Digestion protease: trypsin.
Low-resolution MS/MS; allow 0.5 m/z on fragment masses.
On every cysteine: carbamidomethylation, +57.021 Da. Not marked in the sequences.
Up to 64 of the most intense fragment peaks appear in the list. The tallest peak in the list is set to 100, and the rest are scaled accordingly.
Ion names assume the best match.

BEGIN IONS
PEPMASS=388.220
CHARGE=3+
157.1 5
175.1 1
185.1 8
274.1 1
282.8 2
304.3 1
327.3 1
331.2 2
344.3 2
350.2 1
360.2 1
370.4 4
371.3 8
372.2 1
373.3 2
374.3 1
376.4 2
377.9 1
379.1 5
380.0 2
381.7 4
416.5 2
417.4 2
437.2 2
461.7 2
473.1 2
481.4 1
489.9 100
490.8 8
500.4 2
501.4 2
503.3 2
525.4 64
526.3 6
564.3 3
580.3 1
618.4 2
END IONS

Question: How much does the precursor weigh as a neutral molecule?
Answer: 1161.638 Da, i.e. (m/z − 1.00728) × 3.

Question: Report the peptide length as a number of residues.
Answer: Peptide length = 10 residues.

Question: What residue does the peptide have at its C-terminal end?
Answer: K, that is, lysine.

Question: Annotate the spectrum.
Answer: 157.1 (a2), 185.1 (b2), 416.5 (y7²⁺), 489.9 (y8²⁺), 525.4 (y9²⁺)

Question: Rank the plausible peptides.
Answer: IAFNVDEVKK - 0.99

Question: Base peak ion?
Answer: At m/z 489.9 the ion is y8²⁺, which denotes the last 8 residues (FNVDEVKK), charge 2+.

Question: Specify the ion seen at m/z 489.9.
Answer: m/z 489.9 corresponds to y8²⁺, i.e. the last 8 residues (FNVDEVKK), charge 2+.

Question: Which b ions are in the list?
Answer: b2.